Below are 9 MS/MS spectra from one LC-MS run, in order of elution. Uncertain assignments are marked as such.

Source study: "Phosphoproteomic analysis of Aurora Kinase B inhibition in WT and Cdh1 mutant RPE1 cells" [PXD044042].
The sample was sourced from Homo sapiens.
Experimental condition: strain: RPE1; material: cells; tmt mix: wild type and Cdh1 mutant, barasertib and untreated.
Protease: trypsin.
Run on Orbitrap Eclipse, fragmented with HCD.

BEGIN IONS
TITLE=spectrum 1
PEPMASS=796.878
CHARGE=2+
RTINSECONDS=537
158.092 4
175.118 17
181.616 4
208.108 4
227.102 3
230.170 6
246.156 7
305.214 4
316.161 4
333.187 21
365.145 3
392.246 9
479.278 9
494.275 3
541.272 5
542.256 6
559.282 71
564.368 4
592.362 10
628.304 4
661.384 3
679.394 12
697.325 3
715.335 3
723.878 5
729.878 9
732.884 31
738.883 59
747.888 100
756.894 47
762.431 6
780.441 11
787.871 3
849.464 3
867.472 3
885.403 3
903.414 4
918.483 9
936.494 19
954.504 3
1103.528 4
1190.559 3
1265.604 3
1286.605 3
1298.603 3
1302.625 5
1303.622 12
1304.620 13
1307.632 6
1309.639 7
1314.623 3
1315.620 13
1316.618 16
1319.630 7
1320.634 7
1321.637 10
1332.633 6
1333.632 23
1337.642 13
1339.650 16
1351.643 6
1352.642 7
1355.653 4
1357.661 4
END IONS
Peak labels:
y1+ +R: 175.118
y2+ +A: 246.156
y3+ +S: 333.187
y5+ +PE: 559.282
b1+ +(+304.21)-S: 392.246
b2+ +S: 479.278
b3+ +L: 592.362
b4+ +S: 679.394
b5+ +T: 780.441
b6+ +S: 867.472
y1-NH3+: 158.092
y3-NH3+: 316.161
y5-H2O+: 541.272
y5-NH3+: 542.256
y6-H3PO4+: 628.304
y7-H3PO4+: 715.335
y9-H3PO4+: 903.414
y11-H3PO4+: 1103.528
b4-H2O+: 661.384
b5-H2O+: 762.431
b6-H2O+: 849.464
b7-H3PO4+: 936.494
a3+: 564.368
precursor-H3PO4++: 747.888
precursor-H2O++: 787.871
int(PE): 227.102
whole tag: 305.214
Leading candidate: (+304.21)-SSLSTSS(+79.97)PESAR
Assignment confidence: 0.99
PTMs: a TMTpro tag on the N-terminus and phosphorylation on S7 | Chemical formula: C55[13C]7H107N16[15N]2O28P | Bond coverage: 10 of 11

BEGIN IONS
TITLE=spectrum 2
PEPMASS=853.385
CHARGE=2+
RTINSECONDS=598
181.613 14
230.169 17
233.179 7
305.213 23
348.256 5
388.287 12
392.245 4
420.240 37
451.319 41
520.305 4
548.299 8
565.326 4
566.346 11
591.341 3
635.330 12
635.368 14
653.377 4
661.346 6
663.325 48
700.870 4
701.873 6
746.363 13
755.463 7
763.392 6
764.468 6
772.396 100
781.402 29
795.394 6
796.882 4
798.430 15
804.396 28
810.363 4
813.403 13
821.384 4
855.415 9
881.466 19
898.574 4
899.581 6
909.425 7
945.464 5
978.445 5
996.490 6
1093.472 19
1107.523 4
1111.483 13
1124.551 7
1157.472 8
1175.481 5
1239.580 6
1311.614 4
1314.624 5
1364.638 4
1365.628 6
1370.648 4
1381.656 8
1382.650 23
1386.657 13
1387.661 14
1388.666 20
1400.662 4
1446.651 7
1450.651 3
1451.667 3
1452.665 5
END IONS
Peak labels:
y1+ +K(+304.21): 451.319
y2+ +D: 566.346
b1+ +(+304.21)-D: 420.240
b2+ +Q: 548.299
b3+ +D: 663.325
b4+ +M(+15.99): 810.363
y3-H3PO4+: 635.368
y4-H3PO4+: 798.430
y5-H3PO4+: 945.464
b4-CH4SO+: 746.363
b5-CH4SO+: 909.425
b7-H3PO4+: 1157.472
a1+: 392.245
a2+: 520.305
a3+: 635.330
precursor-H3PO4++: 804.396
precursor-CH4SO++: 821.384
whole tag: 305.213
Leading candidate: (+304.21)-DQDM(+15.99)YS(+79.97)DK(+304.21)
Assignment confidence: 0.99
PTMs: a TMTpro tag on the N-terminus, oxidation on M4, phosphorylation on S6 and a TMTpro tag on K8 | Chemical formula: C56[13C]14H111N12[15N]4O28PS | Bond coverage: 6 of 7

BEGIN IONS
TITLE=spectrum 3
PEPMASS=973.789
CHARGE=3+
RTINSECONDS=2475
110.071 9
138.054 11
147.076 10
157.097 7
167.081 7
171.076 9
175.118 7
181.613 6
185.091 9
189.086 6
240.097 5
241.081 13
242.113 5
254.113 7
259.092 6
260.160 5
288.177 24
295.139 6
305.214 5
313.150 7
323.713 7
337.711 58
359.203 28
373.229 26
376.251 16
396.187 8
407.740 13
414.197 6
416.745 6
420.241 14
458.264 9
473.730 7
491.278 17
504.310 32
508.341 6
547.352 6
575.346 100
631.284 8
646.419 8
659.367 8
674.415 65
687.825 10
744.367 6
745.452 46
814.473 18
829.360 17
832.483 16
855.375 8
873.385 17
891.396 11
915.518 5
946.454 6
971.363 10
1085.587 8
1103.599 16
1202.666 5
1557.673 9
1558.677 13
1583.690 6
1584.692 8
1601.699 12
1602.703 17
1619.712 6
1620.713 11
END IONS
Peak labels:
y1+ +R: 175.118
y3+ +PS: 359.203
y8+: 971.363
b1+ +(+304.21)-A: 376.251
b2+ +Q: 504.310
b3+ +A: 575.346
b4+ +V: 674.415
b5+ +A: 745.452
b6+ +S: 832.483
y8-H3PO4+: 873.385
y15-H3PO4+: 1601.699
b6-H2O+: 814.473
b7-H2O+: 915.518
b9-H2O+: 1103.599
b10-H2O+: 1202.666
a3+: 547.352
a4+: 646.419
int(PS-CO): 157.097
int(PS-H2O): 167.081
int(ST-H2O): 171.076
int(PS): 185.091
int(ST): 189.086
int(PSQ-H2O): 295.139
int(PSQ): 313.150
int(PSQT): 414.197
whole tag: 305.214
y15-H3PO4+ M+1: 1602.703
Leading candidate: (+304.21)-AQAVASTSTVPSPSQTMPSC(+57.02)TS(+79.97)PSR
Assignment confidence: 0.40
Could also be: (+304.21)-AQAVAST(+79.97)STVPSPSQTMPSC(+57.02)TSPSR 0.30; (+304.21)-AQAVASTS(+79.97)TVPSPSQTMPSC(+57.02)TSPSR 0.05

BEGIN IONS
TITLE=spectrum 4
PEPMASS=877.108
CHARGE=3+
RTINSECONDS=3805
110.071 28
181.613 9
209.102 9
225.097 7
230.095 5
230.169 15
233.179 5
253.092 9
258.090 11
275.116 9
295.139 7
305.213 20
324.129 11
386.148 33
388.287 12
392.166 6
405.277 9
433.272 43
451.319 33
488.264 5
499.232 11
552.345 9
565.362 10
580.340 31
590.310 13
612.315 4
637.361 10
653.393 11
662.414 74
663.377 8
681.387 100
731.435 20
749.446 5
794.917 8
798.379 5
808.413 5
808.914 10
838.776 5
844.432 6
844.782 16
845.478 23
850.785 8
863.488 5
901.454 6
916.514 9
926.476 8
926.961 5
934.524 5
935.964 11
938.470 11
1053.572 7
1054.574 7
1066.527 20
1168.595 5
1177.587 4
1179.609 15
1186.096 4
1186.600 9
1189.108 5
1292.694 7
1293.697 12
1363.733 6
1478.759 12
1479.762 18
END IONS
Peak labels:
y1+ +K(+304.21): 451.319
y2+ +N: 565.362
y3+ +P: 662.414
b1+ +(+304.21)-Q: 433.272
b2+ +F: 580.340
b3+ +T: 681.387
b5+ +PC(+57.02): 938.470
b6+ +Q: 1066.527
b7+ +L: 1179.609
b8+ +L: 1292.694
b9+ +A: 1363.733
b10+ +D: 1478.759
b11++ +H: 808.413
y4-H3PO4+: 731.435
y5-H3PO4+: 845.478
y6-H3PO4+: 916.514
y6-NH3++: 499.232
y7-H3PO4+: 1053.572
y8-H3PO4+: 1168.595
b3-H2O+: 663.377
a1+: 405.277
a2+: 552.345
a3+: 653.393
int(HA): 209.102
int(DH-CO): 225.097
int(PC(+57.02)-CO): 230.095
int(DH): 253.092
int(PC(+57.02)): 258.090
int(ADH): 324.129
int(PC(+57.02)Q): 386.148
int(PC(+57.02)QLL): 612.315
imm. H: 110.071
whole tag: 305.213
b11++ M+1: 808.914
y7-H3PO4+ M+1: 1054.574
b8+ M+1: 1293.697
b10+ M+1: 1479.762
Leading candidate: (+304.21)-QFTPC(+57.02)QLLADHANS(+79.97)PNK(+304.21)
Assignment confidence: 0.99
PTMs: a TMTpro tag on the N-terminus, carbamidomethylation on C5, phosphorylation on S14 and a TMTpro tag on K17 | Chemical formula: C99[13C]14H180N27[15N]4O36PS | Bond coverage: 13 of 16

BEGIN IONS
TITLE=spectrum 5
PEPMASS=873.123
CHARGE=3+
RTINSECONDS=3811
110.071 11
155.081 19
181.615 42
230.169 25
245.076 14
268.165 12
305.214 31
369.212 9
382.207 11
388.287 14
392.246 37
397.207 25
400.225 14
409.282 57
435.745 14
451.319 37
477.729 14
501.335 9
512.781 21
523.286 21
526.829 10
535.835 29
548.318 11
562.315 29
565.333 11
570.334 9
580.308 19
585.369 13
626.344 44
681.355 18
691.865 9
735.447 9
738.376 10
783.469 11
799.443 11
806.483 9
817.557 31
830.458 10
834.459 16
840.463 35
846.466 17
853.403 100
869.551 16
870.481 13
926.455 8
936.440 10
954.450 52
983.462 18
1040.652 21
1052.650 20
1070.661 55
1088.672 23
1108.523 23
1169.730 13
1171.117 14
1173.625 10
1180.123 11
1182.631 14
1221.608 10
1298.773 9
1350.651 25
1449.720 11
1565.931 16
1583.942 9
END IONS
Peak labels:
y1+ +K(+304.21): 451.319
y4+ +PLR: 817.557
y4++: 409.282
b1+ +(+304.21)-S: 392.246
b2+ +M: 523.286
b3+ +G: 580.308
b4+ +T: 681.355
b5+ +G: 738.376
b6+ +D: 853.403
b7+ +T: 954.450
b9+ +PG: 1108.523
b10+ +L: 1221.608
b11+ +E: 1350.651
b12+ +V: 1449.720
y7-H3PO4+: 1070.661
y7-H3PO4++: 535.835
y8-H3PO4+: 1169.730
y8-H3PO4++: 585.369
y9-H3PO4+: 1298.773
y12-H3PO4+: 1565.931
y12-H3PO4++: 783.469
b7-H2O+: 936.440
a7+: 926.455
precursor-H3PO4+++: 840.463
int(PG): 155.081
int(PGL): 268.165
int(TPGL): 369.212
int(PGLE): 397.207
whole tag: 305.214
Leading candidate: (+304.21)-SMGTGDTPGLEVPSS(+79.97)PLRK(+304.21)
Assignment confidence: 0.90
Could also be: (+304.21)-SMGTGDTPGLEVPS(+79.97)SPLRK(+304.21) 0.10
PTMs: a TMTpro tag on the N-terminus, phosphorylation on S15 and a TMTpro tag on K19 | Chemical formula: C97[13C]14H188N25[15N]4O38PS | Bond coverage: 13 of 18

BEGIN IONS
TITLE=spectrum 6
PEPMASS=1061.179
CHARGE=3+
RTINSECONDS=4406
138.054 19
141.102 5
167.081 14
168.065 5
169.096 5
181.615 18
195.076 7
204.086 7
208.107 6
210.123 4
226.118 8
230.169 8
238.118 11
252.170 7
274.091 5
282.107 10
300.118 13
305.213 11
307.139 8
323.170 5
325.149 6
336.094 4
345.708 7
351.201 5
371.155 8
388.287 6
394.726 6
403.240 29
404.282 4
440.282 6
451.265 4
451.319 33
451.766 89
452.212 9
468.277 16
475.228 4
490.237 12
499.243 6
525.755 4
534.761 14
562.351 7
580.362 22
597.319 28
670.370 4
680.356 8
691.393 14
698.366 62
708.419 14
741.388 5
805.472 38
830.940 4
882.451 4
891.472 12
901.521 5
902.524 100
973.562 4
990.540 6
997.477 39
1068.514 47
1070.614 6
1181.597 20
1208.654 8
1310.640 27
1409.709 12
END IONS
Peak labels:
y1+ +K(+304.21): 451.319
y2+ +E: 580.362
y3+ +Q: 708.419
y4+ +P: 805.472
y4++: 403.240
y5+ +P: 902.524
y5++: 451.766
y6+ +A: 973.562
y7+ +P: 1070.614
b1+ +(+304.21)-Y: 468.277
b2+ +E: 597.319
b3+ +T: 698.366
b5+ +PS: 882.451
b6+ +D: 997.477
b7+ +A: 1068.514
b8+ +I: 1181.597
b9+ +E: 1310.640
b10+ +V: 1409.709
y2-H2O+: 562.351
y3-NH3+: 691.393
y3-H2O++: 345.708
y4-NH3++: 394.726
b3-H2O+: 680.356
a1+: 440.282
a3+: 670.370
int(PA-CO): 141.102
int(PA): 169.096
int(PQ): 226.118
int(PSD-H2O): 282.107
int(PSD): 300.118
int(PPQ): 323.170
int(S(+79.97)PA): 336.094
int(PSDA): 371.155
int(PPQE): 452.212
whole tag: 305.213
Leading candidate: (+304.21)-YETPSDAIEVIS(+79.97)PASS(+79.97)PAPPQEK(+304.21)
Assignment confidence: 0.55
Could also be: (+304.21)-YETPSDAIEVISPAS(+79.97)S(+79.97)PAPPQEK(+304.21) 0.25; (+304.21)-YETPSDAIEVIS(+79.97)PAS(+79.97)SPAPPQEK(+304.21) 0.15

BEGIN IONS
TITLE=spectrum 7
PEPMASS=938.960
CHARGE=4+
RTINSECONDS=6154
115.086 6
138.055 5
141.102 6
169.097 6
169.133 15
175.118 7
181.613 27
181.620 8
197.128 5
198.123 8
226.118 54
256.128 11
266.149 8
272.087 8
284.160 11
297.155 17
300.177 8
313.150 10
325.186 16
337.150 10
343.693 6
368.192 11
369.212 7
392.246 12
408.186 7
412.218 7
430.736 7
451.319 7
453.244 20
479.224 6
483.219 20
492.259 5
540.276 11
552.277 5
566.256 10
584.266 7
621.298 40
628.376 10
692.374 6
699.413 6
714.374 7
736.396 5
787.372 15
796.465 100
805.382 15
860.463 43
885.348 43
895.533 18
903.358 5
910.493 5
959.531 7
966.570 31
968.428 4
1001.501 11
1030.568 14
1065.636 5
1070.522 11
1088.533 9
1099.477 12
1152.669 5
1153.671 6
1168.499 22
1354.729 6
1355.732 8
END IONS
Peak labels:
y1+ +R: 175.118
y4+ +LGM(+15.99): 492.259
y6+ +SL: 692.374
y8+ +PA: 860.463
y8++: 430.736
y9+ +V: 959.531
y10+ +A: 1030.568
b1+ +(+304.21)-S: 392.246
b2+ +C(+57.02): 552.277
b5+ +S(+79.97)PS: 903.358
b7+ +PV: 1099.477
y6-CH4SO+: 628.376
y7-CH4SO+: 699.413
y8-CH4SO+: 796.465
y9-CH4SO+: 895.533
y10-CH4SO+: 966.570
y11-CH4SO+: 1065.636
y12-CH4SO+: 1152.669
y14-CH4SO+: 1354.729
b3-H3PO4+: 621.298
b5-H3PO4+: 805.382
b5-H2O+: 885.348
b7-H3PO4+: 1001.501
b8-H3PO4+: 1088.533
b8-H2O+: 1168.499
int(PAS): 256.128
int(SPV-H2O): 266.149
int(SPV): 284.160
int(PQA): 297.155
int(SPQ): 313.150
int(PQV): 325.186
int(PQAA): 368.192
int(PASL): 369.212
int(VSPQ): 412.218
int(PQVQ): 453.244
int(PQAAD): 483.219
int(PQAADT): 584.266
y12-CH4SO+ M+1: 1153.671
y14-CH4SO+ M+1: 1355.732
Leading candidate: (+304.21)-SC(+57.02)S(+79.97)PSPVSPQVQPQAADTISDSVAVPASLLGM(+15.99)R
Assignment confidence: 0.90
PTMs: a TMTpro tag on the N-terminus, carbamidomethylation on C2, phosphorylation on S3 and oxidation on M32 | Chemical formula: C149[13C]7H260N41[15N]2O57PS2 | Bond coverage: 10 of 32

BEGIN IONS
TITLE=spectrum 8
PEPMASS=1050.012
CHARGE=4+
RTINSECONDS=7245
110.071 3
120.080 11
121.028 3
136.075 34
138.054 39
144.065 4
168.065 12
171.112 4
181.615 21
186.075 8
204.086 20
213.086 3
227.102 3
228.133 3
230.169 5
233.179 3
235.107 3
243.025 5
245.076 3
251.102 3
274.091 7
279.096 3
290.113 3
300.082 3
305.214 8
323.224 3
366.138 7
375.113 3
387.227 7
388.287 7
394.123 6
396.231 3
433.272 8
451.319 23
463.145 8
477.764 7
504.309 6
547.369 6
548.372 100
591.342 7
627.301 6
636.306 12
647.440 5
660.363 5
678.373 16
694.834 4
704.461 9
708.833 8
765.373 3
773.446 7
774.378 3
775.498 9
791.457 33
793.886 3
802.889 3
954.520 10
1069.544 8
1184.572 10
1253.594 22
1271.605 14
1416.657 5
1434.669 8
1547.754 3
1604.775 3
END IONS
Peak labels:
y1+ +K(+304.21): 451.319
y2+ +P: 548.372
y3+ +V: 647.440
y4+ +G: 704.461
y5+ +A: 775.498
b1+ +(+304.21)-Q: 433.272
b2+ +A: 504.309
b3+ +S: 591.342
b4+ +S: 678.373
b5+ +I: 791.457
b6+ +Y: 954.520
b7+ +D: 1069.544
b8+ +D: 1184.572
b9+ +S: 1271.605
b10+ +Y: 1434.669
b11+ +L: 1547.754
b12+ +G: 1604.775
b4-H2O+: 660.363
b5-H2O+: 773.446
b9-H2O+: 1253.594
b10-H2O+: 1416.657
int(LG): 171.112
int(AVG): 228.133
int(FS): 235.107
int(ED): 245.076
int(SY): 251.102
int(YD): 279.096
int(SGDD): 375.113
int(YDD): 394.123
imm. F: 120.080
imm. Y: 136.075
whole tag: 305.214
Leading candidate: (+304.21)-QASSIYDDSYLGYSVAVGEFSGDDTEDFVAGVPK(+304.21)
Assignment confidence: 0.99
PTMs: a TMTpro tag on the N-terminus and a TMTpro tag on K34 | Chemical formula: C175[13C]14H280N38[15N]4O65 | Bond coverage: 17 of 33

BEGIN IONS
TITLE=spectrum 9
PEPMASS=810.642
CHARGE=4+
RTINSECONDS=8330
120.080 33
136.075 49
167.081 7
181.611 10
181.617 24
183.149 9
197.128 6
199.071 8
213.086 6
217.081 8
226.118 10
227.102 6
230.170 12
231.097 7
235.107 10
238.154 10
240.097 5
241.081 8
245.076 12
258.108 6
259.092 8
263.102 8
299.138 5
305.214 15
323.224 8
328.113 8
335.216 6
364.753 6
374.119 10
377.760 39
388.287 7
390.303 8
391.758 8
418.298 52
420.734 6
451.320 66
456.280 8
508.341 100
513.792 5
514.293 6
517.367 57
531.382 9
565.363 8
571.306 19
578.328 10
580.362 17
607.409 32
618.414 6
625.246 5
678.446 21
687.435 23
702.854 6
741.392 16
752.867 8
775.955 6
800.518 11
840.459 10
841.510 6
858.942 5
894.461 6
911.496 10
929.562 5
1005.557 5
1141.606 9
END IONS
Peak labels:
y1+ +K(+304.21): 451.320
y2+ +G: 508.341
y3+ +V: 607.409
y4+ +A: 678.446
y5+ +Y: 841.510
b1+ +(+304.21)-L: 418.298
b2+ +V: 517.367
b3+ +T: 618.414
b4-H3PO4+: 687.435
b5-H3PO4+: 800.518
b6-H3PO4+: 929.562
a1+: 390.303
int(DT-H2O): 199.071
int(TE-H2O): 213.086
int(DT): 217.081
int(TE): 231.097
int(YA): 235.107
int(EE-H2O): 241.081
int(ED): 245.076
int(EE): 259.092
int(DF): 263.102
int(DEE): 374.119
imm. F: 120.080
imm. Y: 136.075
whole tag: 305.214
Leading candidate: (+304.21)-LVTS(+79.97)LEDDFDEELDTEYYAVGK(+304.21)
Assignment confidence: 0.95
PTMs: a TMTpro tag on the N-terminus, phosphorylation on S4 and a TMTpro tag on K22 | Chemical formula: C129[13C]14H218N25[15N]4O53P | Bond coverage: 8 of 21